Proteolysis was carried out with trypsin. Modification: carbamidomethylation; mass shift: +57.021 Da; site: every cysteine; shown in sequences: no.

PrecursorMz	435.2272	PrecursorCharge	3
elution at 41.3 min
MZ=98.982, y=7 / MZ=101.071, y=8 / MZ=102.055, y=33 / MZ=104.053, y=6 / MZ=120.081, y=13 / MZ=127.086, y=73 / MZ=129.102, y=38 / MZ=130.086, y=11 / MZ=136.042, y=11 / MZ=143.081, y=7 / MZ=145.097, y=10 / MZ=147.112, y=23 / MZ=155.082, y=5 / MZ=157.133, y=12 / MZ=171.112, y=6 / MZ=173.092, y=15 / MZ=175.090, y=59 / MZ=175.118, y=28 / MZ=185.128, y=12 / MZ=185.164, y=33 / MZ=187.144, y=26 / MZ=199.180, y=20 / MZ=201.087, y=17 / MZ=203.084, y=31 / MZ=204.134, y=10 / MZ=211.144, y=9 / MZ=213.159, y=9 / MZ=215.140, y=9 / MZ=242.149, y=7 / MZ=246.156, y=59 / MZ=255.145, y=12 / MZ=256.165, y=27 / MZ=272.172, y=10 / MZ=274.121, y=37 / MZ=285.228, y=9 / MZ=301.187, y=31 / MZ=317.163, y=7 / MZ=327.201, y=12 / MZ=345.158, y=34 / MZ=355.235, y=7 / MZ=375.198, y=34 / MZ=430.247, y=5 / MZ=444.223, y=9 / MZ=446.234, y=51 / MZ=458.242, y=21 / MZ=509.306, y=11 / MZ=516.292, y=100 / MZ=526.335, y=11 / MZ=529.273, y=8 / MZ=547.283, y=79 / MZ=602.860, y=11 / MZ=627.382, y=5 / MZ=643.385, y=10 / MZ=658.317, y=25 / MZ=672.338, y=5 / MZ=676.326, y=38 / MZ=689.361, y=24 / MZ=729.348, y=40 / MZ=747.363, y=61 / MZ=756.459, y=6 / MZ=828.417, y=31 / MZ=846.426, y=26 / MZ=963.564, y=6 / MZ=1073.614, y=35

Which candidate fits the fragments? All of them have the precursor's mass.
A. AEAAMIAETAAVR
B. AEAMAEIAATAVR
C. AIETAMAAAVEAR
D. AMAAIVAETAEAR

Answer: D

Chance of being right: 99%
Fragment ions: E immonium = 102.06 | M immonium = 104.05 | int AA = 143.08 | int TA-CO = 145.10 | int TA-H2O = 155.08 | int AI-CO = 157.13 | int VA = 171.11 | int TA = 173.09 | a2 = 175.09 | y1 = 175.12 | int AI = 185.13 | int IV-CO = 185.16 | int AE = 201.09 | b2 = 203.08 | int IV = 213.16 | y2 = 246.16 | int AAI = 256.17 | b3 = 274.12 | a4 = 317.16 | b4 = 345.16 | int AAIV = 355.24 | y3 = 375.20 | a5 = 430.25 | y4 = 446.23 | b5 = 458.24 | y5-H2O = 529.27 | y5 = 547.28 | y6-H2O = 658.32 | y6 = 676.33 | y7-H2O = 729.35 | y7 = 747.36 | y8-H2O = 828.42 | y8 = 846.43